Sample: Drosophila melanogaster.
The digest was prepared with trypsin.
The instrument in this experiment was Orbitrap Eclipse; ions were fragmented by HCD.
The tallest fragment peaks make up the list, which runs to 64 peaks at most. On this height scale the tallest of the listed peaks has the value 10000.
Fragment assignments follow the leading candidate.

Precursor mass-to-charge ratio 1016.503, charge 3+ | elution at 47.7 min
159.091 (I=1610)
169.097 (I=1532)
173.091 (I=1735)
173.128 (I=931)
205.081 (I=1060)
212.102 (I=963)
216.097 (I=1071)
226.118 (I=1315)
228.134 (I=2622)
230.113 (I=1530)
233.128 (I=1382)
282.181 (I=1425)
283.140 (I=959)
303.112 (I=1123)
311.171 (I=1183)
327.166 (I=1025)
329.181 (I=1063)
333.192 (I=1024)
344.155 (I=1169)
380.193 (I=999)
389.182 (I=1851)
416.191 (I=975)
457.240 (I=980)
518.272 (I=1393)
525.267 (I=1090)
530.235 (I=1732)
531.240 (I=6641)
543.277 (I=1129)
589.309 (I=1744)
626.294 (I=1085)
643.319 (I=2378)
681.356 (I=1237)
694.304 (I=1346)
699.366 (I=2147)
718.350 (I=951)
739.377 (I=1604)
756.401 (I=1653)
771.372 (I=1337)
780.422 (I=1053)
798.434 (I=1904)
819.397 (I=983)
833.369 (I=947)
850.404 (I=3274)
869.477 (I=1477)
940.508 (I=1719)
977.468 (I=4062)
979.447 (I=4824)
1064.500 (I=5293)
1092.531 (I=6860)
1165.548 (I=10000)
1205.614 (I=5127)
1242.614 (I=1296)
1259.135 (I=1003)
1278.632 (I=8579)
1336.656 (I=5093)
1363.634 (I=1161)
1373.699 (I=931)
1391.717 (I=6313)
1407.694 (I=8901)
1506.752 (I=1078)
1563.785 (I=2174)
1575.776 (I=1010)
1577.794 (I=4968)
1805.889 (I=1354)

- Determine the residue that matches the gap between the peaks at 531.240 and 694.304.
  The step is 163.064; tyrosine (Y) has residue mass 163.063 and matches it.

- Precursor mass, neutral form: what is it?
  Taking the proton mass 1.00728 off the m/z and then multiplying by 3 gives 3046.487 Da.

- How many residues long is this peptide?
  31 residues long.

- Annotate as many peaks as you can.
  205.08: y2
531.24: y6
694.30: y7
850.40: y8
979.45: y9
1092.53: y10
1205.61: y11
1336.66: y12
1407.69: y13
1506.75: y14
1563.79: y15
1805.89: y18
1373.70: y28(2+)
543.28: b5
699.37: b7
798.43: b8
869.48: b9
940.51: b10
1242.61: b13
771.37: b17(2+)
1259.14: b25(2+)
525.27: b5-18
681.36: b7-18
780.42: b8-18
173.09: internal AT
212.10: internal GAT-18
226.12: internal PGA
228.13: internal GVA
230.11: internal GAT
303.11: internal AAC[Carbamidomethyl]
327.17: internal PGAT
389.18: internal YPGA

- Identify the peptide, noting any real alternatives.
  EDGKLGVVAAC[Carbamidomethyl]AAGGQGVAMLIERYPGATAD
Confidence: high
Could also be: n/a